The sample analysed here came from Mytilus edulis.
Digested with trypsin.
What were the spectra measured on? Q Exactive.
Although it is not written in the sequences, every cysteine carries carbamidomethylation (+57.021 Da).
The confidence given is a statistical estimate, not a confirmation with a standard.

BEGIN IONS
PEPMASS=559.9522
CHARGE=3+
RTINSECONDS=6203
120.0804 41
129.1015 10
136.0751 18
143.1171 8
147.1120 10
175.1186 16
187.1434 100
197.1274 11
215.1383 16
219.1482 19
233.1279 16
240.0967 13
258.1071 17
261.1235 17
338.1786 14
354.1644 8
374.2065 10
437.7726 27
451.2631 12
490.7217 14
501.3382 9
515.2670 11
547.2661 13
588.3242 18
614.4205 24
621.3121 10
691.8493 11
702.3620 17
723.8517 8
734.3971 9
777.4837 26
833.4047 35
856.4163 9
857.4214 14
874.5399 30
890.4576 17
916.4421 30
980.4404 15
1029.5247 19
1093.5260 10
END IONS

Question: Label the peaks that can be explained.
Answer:
mz,ion
175.1186,y1
338.1786,y2
451.2631,y3
588.3242,y4
702.3620,y5
833.4047,y6
980.4404,y7
490.7217,y7++
1093.5260,y8
547.2661,y8++
215.1383,b2
916.4421,y7-CH4SO
1029.5247,y8-CH4SO
515.2670,y8-CH4SO++
723.8517,y11-NH3++
197.1274,b2-H2O
187.1434,a2
240.0967,internal-QE-H2O
258.1071,internal-QE
261.1235,internal-LM(ox)
374.2065,internal-ILM(ox)
136.0751,imm Y

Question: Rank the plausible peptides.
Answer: TIQEILM(ox)MNHLYR
Probability: 95%
Competing matches: none

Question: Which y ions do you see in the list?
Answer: y1, y2, y3, y4, y5, y6, y7 and y8.

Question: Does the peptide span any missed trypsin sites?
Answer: Count: 0.